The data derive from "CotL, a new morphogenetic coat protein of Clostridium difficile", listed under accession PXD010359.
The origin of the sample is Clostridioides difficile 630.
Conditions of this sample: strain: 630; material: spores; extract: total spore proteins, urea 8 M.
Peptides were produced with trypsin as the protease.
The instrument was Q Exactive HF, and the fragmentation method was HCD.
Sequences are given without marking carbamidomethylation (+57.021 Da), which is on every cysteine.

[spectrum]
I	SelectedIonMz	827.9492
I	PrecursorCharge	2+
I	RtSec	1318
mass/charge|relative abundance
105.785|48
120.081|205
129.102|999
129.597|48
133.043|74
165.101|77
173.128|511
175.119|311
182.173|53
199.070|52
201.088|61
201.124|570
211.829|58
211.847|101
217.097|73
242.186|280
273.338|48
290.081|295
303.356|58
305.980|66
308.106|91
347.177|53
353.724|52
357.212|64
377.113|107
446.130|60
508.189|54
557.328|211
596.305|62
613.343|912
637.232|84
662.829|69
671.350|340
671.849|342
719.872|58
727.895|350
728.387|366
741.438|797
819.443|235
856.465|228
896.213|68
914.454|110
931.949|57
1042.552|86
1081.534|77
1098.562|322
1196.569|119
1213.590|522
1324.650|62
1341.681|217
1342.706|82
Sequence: SILKDNQDKPNNIR
ID confidence: 99%
Modifications: none
Elemental formula: C69H119N23O24
Monoisotopic mass: 1653.8798 Da
Cleavages seen: 8 of 13
Protein: Uncharacterized protein (CD630_19430, Q187Q3)
Position in protein: 15-28
Taxon: Clostridioides difficile
Precursor neutral mass: 1653.884 Da
Order taken from the database: S1-I2, N6-Q7, P10-I13
Fragment assignments:
mz,ion
173.128,a2+
175.119,y1+
201.124,b2+
242.186,internal-LK
357.212,internal-LKD
557.328,b5+
596.305,y5-NH3+
613.343,y5+
662.829,y11-NH3++
671.350,y11++
671.849,y11++ isotope
727.895,y12++
741.438,y6+
819.443,prec-NH3++
856.465,y7+
914.454,b8+
1042.552,b9+
1081.534,y9-NH3+
1098.562,y9+
1196.569,y10-NH3+
1213.590,y10+
1324.650,y11-NH3+
1341.681,y11+